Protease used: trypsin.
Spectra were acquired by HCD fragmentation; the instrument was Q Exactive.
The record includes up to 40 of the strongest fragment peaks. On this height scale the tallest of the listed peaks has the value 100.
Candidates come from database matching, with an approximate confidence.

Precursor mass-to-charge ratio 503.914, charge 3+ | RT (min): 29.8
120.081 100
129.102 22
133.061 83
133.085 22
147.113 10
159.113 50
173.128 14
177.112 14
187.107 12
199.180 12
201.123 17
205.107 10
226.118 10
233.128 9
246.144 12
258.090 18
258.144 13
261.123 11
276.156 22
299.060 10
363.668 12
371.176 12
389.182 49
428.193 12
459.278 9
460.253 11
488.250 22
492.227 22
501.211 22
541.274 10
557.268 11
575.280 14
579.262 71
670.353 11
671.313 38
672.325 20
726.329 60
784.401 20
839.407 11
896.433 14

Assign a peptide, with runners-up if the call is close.
DKPC[+57.0215]IGLFSSEEK
Confidence: 99%

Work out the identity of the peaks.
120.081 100 F immonium
129.102 22 y1-H2O
133.061 83 ?
133.085 22 ?
147.113 10 y1
159.113 50 ?
173.128 14 ?
177.112 14 ?
187.107 12 ?
199.180 12 ?
201.123 17 ?
205.107 10 ?
226.118 10 b2-H2O
233.128 9 ?
246.144 12 ?
258.090 18 internal PC[+57.0215]
258.144 13 y2-H2O
261.123 11 ?
276.156 22 y2
299.060 10 ?
363.668 12 y6 2+
371.176 12 internal PC[+57.0215]I
389.182 49 ?
428.193 12 internal PC[+57.0215]IG
459.278 9 ?
460.253 11 ?
488.250 22 ?
492.227 22 y4
501.211 22 b4
541.274 10 ?
557.268 11 ?
575.280 14 ?
579.262 71 y5
670.353 11 ?
671.313 38 b6
672.325 20 ?
726.329 60 y6
784.401 20 b7
839.407 11 y7
896.433 14 y8

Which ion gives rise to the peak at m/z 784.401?
That peak, m/z 784.401, is b7: the first 7 residues (DKPCIGL), charge 1+.

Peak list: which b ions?
b4, b6 and b7.

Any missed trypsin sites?
There are none.